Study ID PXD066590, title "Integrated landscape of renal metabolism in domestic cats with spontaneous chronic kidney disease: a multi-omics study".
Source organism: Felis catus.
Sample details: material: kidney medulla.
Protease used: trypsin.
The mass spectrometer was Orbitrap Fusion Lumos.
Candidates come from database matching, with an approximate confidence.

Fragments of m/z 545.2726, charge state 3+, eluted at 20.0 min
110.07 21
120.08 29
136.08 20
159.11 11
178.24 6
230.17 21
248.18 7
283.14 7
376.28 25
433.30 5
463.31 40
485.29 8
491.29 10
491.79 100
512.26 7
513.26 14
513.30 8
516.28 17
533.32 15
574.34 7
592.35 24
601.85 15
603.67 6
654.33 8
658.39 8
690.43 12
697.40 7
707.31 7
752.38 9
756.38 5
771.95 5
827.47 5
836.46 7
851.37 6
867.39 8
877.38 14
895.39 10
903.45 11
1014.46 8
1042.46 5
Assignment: TYNRGDSTFESK(tmt)
Assignment confidence: highly likely
Molecular formula: C67[13C]4H109N18[15N]O25; Monoisotopic mass: 1632.7947 Da; Precursor mass error: +0.8 ppm; Explained intensity: 38%; Backbone bonds with an ion: 5 of 11; Order not fixed by the main ion series: T1-D6, S7-T8
Ion assignments: 376.28 [y1], 463.31 [y2], 592.35 [y3], 707.31 [b6], 895.39 [b8], 1042.46 [b9], 574.34 [y3-H2O], 877.38 [b8-H2O], 867.39 [a8], 120.08 [immonium F], 136.08 [immonium Y], 230.17 [cleaved tag]